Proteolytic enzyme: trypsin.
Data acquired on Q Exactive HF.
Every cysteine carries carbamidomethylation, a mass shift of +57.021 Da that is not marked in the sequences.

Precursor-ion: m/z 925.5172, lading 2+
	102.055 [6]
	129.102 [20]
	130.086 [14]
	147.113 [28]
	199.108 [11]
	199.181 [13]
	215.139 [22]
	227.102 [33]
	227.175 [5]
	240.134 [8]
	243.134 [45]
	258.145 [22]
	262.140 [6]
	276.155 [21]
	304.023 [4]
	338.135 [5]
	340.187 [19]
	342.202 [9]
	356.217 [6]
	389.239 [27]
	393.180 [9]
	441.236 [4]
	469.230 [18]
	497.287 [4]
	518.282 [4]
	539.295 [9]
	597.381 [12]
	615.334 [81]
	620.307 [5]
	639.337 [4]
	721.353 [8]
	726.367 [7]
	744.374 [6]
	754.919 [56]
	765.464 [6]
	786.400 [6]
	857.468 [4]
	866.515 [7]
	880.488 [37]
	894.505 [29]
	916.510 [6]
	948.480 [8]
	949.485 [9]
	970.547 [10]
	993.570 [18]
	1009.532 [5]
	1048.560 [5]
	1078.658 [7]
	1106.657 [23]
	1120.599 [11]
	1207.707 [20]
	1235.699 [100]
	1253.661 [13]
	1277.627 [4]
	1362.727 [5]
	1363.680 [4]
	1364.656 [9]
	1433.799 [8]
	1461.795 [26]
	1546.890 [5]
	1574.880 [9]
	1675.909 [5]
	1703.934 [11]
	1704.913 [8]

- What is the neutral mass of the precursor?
  The expression (m/z − 1.00728) × 2 evaluates to 1849.020 Da.

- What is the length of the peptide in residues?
  16 amino acid residues.

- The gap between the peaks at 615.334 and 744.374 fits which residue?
  Gap 129.040: glutamate (E), residue mass 129.043.

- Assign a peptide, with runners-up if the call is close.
  IIDVRPADLLEPELEK, 99%

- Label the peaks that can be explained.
  147.113 [y1 +K] | 276.155 [y2 +E] | 389.239 [y3 +L] | 518.282 [y4 +E] | 615.334 [y5 +P] | 744.374 [y6 +E] | 857.468 [y7 +L] | 970.547 [y8 +L] | 1253.661 [y11 +PAD] | 754.919 [y13²⁺ +VR] | 227.175 [b2 +II] | 342.202 [b3 +D] | 765.464 [b7] | 880.488 [b8 +D] | 993.570 [b9 +L] | 497.287 [b9²⁺] | 1106.657 [b10 +L] | 1235.699 [b11 +E] | 1461.795 [b13 +PE] | 1574.880 [b14 +L] | 1703.934 [b15 +E] | 129.102 [y1-H2O] | 130.086 [y1-NH3] | 258.145 [y2-H2O] | 726.367 [y6-H2O] | 199.181 [a2] | 1078.658 [a10] | 1207.707 [a11] | 1433.799 [a13] | 1546.890 [a14] | 916.510 [prec-H2O²⁺] | 199.108 [internal-EP-CO] | 227.102 [internal-EP] | 340.187 [internal-LEP] | 469.230 [internal-LEPE] | 639.337 [internal-PADLLE] | 102.055 [imm(E)]
Likely interfering peptide: LELESNDVNLTNIMDK, 2+, precursor 924.46. Ions: 243.134 [b2] | 262.140 [y2] | 356.217 [b3] | 393.180 [y3] | 620.307 [y5] | 721.353 [y6] | 948.480 [y8]